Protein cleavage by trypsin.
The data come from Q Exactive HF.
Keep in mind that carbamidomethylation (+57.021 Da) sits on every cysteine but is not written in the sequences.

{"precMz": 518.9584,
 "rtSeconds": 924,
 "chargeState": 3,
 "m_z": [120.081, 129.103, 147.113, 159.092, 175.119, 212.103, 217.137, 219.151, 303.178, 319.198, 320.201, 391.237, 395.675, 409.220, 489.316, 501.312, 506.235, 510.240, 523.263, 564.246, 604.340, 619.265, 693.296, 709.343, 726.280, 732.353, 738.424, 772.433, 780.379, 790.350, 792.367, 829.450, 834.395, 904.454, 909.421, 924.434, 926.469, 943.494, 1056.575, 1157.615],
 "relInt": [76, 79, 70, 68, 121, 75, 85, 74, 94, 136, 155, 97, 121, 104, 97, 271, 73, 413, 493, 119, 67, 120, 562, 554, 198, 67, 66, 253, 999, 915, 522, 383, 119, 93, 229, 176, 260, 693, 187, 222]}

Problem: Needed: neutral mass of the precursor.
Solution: 1553.853 Da = 3 × (m/z − 1.00728).

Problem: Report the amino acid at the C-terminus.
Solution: That is arginine (R).

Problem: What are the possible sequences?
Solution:
1) LANVTINGPADVSKR - 99%

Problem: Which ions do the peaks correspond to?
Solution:
mz,ion
175.119,y1
489.316,y4
604.340,y5
772.433,y7
829.450,y8
926.469,y9-NH3
943.494,y9
1056.575,y10
1157.615,y11

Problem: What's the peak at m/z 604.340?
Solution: Peak at m/z 604.340, assigned y5: the last 5 residues (DVSKR), charge 1+.

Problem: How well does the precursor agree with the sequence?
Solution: Error +0.5 ppm vs. calculated m/z 518.9581.

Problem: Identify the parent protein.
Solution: cysteine desulfurase (PPAR00522_LOCUS11277, A0A6U0VN47, Polytomella parva), residues 338 to 352.